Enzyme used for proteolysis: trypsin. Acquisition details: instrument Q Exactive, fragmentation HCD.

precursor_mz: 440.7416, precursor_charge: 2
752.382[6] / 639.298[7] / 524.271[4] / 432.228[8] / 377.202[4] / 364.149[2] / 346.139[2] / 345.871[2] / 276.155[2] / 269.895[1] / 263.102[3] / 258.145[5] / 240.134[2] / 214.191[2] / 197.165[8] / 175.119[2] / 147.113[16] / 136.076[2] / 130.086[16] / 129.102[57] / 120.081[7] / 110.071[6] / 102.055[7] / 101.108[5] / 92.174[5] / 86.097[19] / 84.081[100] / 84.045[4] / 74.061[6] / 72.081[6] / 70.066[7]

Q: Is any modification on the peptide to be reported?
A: No, nothing to report.

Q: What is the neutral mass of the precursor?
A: Take the m/z, subtract 1.00728, multiply what remains by 2, and you get 879.469 Da.

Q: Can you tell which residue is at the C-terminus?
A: Lysine (K)

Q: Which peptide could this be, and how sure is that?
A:
1. KIDFTEK - 99%

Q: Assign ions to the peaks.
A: 74.061 imm. T, 84.045 imm. E-H2O, 84.081 imm. K-NH3, 86.097 imm. L/I, 101.108 a1, 102.055 imm. E, 120.081 imm. F, 129.102 y1-H2O, 130.086 y1-NH3, 147.113 y1, 214.191 a2, 258.145 y2-H2O, 276.155 y2, 346.139 internal DFT-H2O, 364.149 internal DFT, 377.202 y3, 432.228 parent-NH3^2, 524.271 y4, 639.298 y5, 752.382 y6

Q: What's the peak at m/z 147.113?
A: Identity of m/z 147.113: y1 - the last residue (K), charge 1+.

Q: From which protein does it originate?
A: Arginine/ornithine periplasmic binding protein-dependent transporter (aotJ, B6EH61), residues 101 to 107.

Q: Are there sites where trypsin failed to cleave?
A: missed=1; after K1.

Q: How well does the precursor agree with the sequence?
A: Referenced to the computed m/z of 440.7424, the error is -1.7 ppm.